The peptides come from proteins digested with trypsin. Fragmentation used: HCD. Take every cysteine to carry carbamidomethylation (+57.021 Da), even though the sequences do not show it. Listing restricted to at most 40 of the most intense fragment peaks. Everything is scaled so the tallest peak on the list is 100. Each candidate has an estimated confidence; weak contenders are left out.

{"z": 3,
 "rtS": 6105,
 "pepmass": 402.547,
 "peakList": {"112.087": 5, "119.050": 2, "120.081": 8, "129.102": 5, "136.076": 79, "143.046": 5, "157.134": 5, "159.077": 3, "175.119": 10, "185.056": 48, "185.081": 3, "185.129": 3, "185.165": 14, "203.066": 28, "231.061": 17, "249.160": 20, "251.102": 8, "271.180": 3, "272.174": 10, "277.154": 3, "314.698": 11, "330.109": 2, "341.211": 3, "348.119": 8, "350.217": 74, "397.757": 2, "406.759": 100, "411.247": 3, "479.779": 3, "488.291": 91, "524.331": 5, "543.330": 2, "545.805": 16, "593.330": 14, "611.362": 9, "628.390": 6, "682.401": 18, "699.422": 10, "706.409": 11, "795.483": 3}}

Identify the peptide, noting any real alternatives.
DDYLASLRPR
Estimated probability: 99%

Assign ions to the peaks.
m/z 406.759: y7++
m/z 488.291: y8++
m/z 136.076: immonium Y
m/z 350.217: y6++
m/z 203.066: a2
m/z 249.160: internal YL-CO
m/z 682.401: y6-NH3
m/z 231.061: b2
m/z 545.805: y9++
m/z 314.698: y5++
m/z 175.119: y1
m/z 272.174: y2
m/z 699.422: y6
m/z 611.362: y5-NH3
m/z 628.390: y5
m/z 524.331: y4-NH3
m/z 157.134: internal LA-CO
m/z 112.087: immonium R-NH3
m/z 159.077: internal AS
m/z 341.211: y6-H2O++
m/z 271.180: y4++
m/z 277.154: internal YL
m/z 185.129: internal LA
m/z 479.779: y8-NH3++
m/z 411.247: y3-NH3
m/z 795.483: y7-NH3
m/z 397.757: y7-H2O++

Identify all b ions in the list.
b2.

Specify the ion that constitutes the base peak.
That peak, m/z 406.759, is y7++: the last 7 residues (LASLRPR), charge 2+.